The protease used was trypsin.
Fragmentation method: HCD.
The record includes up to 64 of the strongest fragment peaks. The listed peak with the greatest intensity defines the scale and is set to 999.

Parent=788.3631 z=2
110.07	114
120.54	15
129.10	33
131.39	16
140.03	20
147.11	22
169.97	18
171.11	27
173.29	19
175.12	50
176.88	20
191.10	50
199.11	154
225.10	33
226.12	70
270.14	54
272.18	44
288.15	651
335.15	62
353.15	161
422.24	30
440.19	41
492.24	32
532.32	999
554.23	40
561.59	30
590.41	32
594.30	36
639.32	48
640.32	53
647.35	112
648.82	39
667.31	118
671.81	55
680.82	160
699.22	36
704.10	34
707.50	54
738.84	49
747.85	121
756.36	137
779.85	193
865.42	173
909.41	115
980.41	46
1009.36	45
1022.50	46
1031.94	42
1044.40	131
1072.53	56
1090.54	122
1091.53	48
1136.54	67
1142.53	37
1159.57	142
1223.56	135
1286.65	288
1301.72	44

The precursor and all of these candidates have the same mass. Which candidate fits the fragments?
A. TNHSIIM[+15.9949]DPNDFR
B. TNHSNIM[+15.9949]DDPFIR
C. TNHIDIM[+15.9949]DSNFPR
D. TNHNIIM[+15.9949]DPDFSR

B, namely TNHSNIM[+15.9949]DDPFIR. The b and y ions that match come to 6 for A, 13 for B, 5 for C and 4 for D.

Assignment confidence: confident
Interpreted peaks: 110.07 -> H immonium; 175.12 -> y1; 225.10 -> internal HS; 335.15 -> b3-18; 353.15 -> b3; 440.19 -> b4; 532.32 -> y4; 554.23 -> b5; 647.35 -> y5; 648.82 -> y11-64(2+); 667.31 -> b6; 671.81 -> y11-18(2+); 680.82 -> y11(2+); 756.36 -> precursor-64(2+); 779.85 -> precursor-17(2+); 909.41 -> y7; 980.41 -> b9-64; 1022.50 -> y8; 1044.40 -> b9; 1136.54 -> y9; 1159.57 -> y10-64; 1223.56 -> y10